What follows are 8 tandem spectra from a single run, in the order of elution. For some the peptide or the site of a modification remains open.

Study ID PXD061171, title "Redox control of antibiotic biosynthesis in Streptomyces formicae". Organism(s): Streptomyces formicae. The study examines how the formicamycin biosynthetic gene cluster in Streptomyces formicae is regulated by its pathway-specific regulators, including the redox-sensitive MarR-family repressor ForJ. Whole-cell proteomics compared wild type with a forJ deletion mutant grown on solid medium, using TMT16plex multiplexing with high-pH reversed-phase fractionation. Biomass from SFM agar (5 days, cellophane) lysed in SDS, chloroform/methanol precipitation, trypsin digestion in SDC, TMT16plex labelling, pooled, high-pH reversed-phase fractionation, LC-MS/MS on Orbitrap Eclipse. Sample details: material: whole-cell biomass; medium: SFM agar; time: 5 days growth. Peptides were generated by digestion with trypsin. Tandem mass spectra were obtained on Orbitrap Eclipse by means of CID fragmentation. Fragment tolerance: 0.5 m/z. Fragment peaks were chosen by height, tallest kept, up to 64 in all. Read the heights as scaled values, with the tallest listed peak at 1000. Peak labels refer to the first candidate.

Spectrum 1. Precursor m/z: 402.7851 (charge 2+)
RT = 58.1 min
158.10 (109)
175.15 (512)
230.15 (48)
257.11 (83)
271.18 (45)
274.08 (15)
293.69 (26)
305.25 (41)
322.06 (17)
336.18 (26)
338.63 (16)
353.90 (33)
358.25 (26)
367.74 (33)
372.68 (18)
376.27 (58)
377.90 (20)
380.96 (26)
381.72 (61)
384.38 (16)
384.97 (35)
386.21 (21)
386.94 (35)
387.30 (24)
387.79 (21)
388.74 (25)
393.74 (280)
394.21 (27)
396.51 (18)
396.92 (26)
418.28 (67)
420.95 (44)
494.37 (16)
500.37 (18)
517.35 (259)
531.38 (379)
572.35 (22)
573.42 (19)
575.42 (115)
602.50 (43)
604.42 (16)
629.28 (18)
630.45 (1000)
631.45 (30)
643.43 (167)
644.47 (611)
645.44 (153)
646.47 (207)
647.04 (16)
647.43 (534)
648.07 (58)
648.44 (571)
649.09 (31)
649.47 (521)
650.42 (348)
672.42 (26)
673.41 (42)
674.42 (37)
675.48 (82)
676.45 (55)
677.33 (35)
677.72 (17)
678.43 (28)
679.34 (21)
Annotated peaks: no ion series assigned
Possible sequences: no confident match

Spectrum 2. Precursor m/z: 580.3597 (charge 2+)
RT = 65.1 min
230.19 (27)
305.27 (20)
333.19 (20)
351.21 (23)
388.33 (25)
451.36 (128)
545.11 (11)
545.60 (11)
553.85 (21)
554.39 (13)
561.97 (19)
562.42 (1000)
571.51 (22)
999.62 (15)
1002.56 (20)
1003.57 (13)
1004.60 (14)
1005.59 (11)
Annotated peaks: b3-H2O+ (554.39)
Possible sequences:
* [+304.2071]-GLPVISGGR - tentative, 60%

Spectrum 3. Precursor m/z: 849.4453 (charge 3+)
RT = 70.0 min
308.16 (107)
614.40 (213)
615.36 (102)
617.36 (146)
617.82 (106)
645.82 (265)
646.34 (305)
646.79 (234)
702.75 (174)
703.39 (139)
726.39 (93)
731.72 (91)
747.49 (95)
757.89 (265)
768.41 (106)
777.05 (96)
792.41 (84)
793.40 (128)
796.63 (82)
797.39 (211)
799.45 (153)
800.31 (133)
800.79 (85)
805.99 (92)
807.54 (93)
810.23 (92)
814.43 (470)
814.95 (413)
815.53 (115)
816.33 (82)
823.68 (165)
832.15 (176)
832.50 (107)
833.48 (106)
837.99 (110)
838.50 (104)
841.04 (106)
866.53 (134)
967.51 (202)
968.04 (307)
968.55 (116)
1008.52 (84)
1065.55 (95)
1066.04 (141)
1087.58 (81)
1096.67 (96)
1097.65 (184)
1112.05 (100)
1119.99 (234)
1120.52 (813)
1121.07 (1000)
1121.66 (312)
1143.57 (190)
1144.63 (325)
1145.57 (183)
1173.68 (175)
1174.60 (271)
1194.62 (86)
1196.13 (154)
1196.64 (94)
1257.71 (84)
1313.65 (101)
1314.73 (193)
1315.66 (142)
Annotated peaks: b9++ (645.82), y6+ (614.40), b6+ or y10-H2O+ (967.51), y12+ (1143.57), y8+ (799.45), b8++ (617.36), b5+ (866.53), y17++ (841.04), y6+ iso1 (615.36), y14+ (1313.65), b7+ (1096.67)
Possible sequences:
* [+304.2071]-IDAYVTEHGIGTSVGQPVGERG - leaning, 70%

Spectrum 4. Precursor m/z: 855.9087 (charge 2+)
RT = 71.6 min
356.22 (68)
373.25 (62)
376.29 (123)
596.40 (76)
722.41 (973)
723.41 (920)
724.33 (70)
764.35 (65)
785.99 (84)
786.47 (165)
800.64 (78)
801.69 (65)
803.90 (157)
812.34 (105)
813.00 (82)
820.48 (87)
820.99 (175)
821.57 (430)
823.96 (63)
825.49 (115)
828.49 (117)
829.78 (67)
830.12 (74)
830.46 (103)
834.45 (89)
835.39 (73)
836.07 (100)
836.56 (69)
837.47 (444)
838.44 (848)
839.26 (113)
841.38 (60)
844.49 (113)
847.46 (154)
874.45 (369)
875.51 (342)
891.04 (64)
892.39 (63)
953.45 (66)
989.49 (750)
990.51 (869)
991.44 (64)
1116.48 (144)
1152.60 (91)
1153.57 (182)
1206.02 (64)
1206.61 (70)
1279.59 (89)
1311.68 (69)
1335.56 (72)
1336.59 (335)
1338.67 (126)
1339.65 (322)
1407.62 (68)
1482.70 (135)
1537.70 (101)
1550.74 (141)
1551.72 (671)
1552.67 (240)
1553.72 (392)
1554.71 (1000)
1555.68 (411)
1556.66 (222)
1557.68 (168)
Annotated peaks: y5+ (722.41), b6+ (989.49), y6+ (837.47), b5+ (874.45), b8+ (1338.67), b1+ (376.29), b7+ (1152.60), y6-NH3+ (820.48), b3+ (596.40), y10+ (1335.56), y3-NH3+ (356.22), a9+ (1407.62), y3+ (373.25)
Possible sequences:
* [+304.2071]-AGYYDDYWPTR - leaning, 80%

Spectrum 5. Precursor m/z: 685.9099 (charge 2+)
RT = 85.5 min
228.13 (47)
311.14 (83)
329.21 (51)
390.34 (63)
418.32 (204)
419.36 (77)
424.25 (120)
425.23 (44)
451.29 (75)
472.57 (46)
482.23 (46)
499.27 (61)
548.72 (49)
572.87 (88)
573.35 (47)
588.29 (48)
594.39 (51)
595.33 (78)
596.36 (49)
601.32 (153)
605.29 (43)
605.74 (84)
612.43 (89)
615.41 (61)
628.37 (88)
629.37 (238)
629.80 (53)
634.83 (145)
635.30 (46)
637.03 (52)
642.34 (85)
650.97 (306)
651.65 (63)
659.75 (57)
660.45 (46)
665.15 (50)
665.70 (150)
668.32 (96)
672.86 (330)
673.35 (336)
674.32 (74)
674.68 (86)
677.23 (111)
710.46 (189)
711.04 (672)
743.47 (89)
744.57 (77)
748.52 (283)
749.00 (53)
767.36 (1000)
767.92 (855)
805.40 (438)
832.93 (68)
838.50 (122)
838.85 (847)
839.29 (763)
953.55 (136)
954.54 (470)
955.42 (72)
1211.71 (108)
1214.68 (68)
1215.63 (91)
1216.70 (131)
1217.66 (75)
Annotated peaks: no ion series assigned
Possible sequences: no reliable match

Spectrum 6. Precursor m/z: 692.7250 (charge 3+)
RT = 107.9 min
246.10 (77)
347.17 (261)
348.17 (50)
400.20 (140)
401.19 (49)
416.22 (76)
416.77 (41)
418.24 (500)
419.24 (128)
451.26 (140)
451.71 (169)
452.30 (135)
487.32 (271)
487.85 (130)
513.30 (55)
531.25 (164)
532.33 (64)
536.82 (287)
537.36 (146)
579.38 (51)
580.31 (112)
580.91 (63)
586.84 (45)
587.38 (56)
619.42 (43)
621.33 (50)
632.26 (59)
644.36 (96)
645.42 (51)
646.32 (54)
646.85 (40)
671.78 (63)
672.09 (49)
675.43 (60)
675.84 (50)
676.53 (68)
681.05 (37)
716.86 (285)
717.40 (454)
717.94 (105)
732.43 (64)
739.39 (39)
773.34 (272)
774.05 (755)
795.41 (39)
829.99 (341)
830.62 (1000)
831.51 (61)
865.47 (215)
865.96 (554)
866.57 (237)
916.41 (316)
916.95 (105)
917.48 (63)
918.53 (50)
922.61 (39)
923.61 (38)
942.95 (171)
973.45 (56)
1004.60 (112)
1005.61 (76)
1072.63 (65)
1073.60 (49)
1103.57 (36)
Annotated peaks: b6+ (830.62), y7+ (774.05), b5+ (773.34), b18-NH3++ or b18-H2O++ (942.95), y11++ (531.25), b7++ or y9-NH3++ (451.26)
Possible sequences:
* [+304.2071]-ARAVAGADAASGTSALARR - doubtful, 25%

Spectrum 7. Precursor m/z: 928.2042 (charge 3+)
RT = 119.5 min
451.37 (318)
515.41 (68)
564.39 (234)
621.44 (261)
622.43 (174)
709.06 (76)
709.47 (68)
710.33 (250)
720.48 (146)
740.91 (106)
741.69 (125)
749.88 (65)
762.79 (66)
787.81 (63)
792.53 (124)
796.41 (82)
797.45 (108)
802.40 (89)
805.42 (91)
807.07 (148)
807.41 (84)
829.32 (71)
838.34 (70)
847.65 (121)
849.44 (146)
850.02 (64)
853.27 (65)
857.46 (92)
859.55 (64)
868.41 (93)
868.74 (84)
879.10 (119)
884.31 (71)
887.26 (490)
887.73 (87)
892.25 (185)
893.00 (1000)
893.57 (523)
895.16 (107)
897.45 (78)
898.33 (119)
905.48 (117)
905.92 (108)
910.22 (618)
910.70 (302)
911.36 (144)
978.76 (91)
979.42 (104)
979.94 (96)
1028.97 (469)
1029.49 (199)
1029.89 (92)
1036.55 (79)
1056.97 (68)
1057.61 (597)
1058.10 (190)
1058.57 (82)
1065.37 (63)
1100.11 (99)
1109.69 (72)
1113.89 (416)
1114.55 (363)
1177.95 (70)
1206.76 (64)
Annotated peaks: no ion series assigned
Possible sequences: no peptide assigned

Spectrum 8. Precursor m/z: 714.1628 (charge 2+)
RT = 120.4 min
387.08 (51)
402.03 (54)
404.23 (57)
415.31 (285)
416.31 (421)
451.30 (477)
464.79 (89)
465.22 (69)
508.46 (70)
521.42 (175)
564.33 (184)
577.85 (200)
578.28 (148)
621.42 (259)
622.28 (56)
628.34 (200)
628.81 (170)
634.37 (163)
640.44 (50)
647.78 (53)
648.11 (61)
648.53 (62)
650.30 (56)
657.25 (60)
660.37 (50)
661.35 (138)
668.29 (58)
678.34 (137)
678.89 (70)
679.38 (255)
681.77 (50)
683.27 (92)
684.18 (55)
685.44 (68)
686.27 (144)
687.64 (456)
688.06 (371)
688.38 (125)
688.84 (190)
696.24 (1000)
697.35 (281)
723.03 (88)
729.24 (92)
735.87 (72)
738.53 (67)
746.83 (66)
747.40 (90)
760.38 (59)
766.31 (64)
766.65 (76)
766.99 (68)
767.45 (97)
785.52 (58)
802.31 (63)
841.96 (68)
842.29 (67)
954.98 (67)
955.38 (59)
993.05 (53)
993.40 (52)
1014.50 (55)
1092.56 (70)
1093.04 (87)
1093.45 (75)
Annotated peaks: no ion series assigned
Possible sequences: not identified